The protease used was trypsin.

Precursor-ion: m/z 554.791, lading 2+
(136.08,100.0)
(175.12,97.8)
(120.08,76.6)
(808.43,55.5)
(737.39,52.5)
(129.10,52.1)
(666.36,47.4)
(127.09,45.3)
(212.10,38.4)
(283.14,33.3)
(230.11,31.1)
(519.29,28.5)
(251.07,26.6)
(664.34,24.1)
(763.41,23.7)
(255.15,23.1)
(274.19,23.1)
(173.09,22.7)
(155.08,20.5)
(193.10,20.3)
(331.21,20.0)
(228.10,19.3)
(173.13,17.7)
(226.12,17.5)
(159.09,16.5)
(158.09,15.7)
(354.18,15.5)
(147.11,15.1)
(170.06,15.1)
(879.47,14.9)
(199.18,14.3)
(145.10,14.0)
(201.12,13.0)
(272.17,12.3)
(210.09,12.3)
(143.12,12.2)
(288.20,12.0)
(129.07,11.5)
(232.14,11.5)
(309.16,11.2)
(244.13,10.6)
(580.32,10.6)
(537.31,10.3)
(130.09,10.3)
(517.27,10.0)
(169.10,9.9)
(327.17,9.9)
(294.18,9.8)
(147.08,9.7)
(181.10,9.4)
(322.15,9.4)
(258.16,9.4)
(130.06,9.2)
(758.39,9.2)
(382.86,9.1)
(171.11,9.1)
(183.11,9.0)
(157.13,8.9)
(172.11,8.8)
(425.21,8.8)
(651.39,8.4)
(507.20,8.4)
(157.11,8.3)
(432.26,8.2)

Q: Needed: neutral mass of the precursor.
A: The expression (m/z − 1.00728) × 2 evaluates to 1107.567 Da.

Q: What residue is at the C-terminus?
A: R (arginine).

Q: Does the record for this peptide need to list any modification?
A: No modifications to list.

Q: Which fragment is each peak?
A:
imm(F): 120.08
b2: 129.07
int LG-28: 143.12
int AT-28: 145.10
int AT-18: 155.08
y1-18: 157.11
y1-17: 158.09
int LG: 171.11
int AT: 173.09
int SL-28: 173.13
y1: 175.12
int SL-18: 183.11
int SL: 201.12
b3-18: 212.10
int ATA-18: 226.12
b3: 230.11
y2: 232.14
int ATA: 244.13
b4-18: 283.14
b5-18: 354.18
b6-18: 425.21
y4: 432.26
y11-18^2+: 517.27
y5: 519.29
y6: 666.36
y7: 737.39
y8: 808.43
y9: 879.47

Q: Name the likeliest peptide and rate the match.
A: GATAAAFSSLGR
Chance of being right: 0.99

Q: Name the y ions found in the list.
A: y1, y2, y4, y5, y6, y7, y8 and y9.

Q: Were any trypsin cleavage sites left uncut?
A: No missed cleavages.